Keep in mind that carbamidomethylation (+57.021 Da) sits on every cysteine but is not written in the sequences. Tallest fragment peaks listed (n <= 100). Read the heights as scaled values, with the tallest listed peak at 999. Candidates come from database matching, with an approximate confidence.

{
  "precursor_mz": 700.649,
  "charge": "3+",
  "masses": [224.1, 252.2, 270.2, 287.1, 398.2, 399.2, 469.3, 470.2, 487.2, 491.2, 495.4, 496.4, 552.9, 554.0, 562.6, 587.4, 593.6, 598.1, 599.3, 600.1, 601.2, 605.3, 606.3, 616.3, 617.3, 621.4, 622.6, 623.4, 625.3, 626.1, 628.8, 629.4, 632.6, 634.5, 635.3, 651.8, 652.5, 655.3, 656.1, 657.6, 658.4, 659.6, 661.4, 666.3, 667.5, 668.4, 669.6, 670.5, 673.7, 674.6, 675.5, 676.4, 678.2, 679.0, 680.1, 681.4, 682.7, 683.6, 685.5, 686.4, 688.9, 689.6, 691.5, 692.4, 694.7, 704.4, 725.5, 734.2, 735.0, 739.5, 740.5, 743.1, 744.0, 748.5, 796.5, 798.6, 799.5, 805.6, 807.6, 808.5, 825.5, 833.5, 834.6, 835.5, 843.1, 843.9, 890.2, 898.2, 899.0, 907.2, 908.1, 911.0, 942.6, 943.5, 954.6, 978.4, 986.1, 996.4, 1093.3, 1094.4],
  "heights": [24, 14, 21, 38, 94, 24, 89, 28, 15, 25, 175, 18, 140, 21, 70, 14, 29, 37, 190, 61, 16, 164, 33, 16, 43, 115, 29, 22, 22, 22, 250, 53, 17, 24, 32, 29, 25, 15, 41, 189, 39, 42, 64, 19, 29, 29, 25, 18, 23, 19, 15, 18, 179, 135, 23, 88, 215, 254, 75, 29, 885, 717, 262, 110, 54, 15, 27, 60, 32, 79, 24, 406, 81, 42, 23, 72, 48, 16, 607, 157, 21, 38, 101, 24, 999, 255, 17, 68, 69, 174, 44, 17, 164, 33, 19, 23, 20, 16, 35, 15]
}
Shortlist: {"ESAQAEENHDREVNTQSR": "99%"}
Modified residues: none | Monoisotopic mass: 2098.9264 Da | Bond coverage: 13 of 17 | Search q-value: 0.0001 | Protein match: Presenilin (CGI_10019579, K1PKB7) | Position in protein: 44-61 | Species: Magallana gigas | Precursor neutral mass: 2098.925 Da
Assignments:
* 491.2 = y4
* 605.3 = y5
* 833.5 = y7
* 495.4 = y8(2+)
* 552.9 = y9(2+)
* 621.4 = y10(2+)
* 678.2 = y11(2+)
* 743.1 = y12(2+)
* 807.6 = y13(2+)
* 843.1 = y14(2+)
* 907.2 = y15(2+)
* 942.6 = y16(2+)
* 628.8 = y16(3+)
* 657.6 = y17(3+)
* 748.5 = b13(2+)
* 398.2 = b4-18
* 469.3 = b5-18
* 599.3 = b6-17 or y15-18(3+)
* 606.3 = y5 iso1

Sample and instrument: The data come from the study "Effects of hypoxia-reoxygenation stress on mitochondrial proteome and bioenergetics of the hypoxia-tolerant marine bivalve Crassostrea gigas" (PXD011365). The origin of the sample is Magallana gigas. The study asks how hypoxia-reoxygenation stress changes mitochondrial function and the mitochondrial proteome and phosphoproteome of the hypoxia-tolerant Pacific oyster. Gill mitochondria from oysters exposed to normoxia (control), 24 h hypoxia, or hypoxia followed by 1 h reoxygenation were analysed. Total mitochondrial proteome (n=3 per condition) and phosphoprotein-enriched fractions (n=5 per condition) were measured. Conditions of this sample: material: gill mitochondria; extract: phosphoprotein-enriched mitochondrial proteins. Enzyme used for proteolysis: trypsin. Fragment masses are of low resolution, good to about 0.5 m/z.